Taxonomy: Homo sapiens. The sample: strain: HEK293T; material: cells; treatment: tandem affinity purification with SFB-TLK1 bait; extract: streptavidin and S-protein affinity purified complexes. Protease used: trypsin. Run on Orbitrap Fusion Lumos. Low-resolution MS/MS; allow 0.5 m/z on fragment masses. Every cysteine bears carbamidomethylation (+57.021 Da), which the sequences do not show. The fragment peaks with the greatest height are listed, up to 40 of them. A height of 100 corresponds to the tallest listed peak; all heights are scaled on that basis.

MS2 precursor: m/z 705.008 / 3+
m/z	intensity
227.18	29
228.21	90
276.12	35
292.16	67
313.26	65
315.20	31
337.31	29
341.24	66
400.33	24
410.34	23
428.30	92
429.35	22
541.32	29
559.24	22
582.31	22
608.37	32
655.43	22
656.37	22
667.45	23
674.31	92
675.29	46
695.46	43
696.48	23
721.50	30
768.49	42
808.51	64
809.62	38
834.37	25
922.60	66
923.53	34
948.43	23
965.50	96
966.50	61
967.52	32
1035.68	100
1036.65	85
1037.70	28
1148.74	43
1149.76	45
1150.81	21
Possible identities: {"GLGLPGCIPGLLPENSMDCI": 0.90}
Mods: only the fixed ones | Calculated mass: 2112.0054 Da | Bonds covered: 8 of 19 | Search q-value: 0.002 | Organism: Homo sapiens | Order not fixed by the main ion series: G1-G3, P5-C7, P9-G10, P13-D18, C19-I20
Peak labels:
| m/z | ion |
|---|---|
| 228.21 | b3 |
| 292.16 | y2 |
| 341.24 | b4 |
| 410.34 | a5 |
| 655.43 | b7 |
| 768.49 | b8 |
| 922.60 | b10 |
| 923.53 | b10 M+1 |
| 948.43 | y8-NH3 |
| 965.50 | y8 |
| 966.50 | y8 M+1 |
| 1035.68 | b11 |
| 1148.74 | b12 |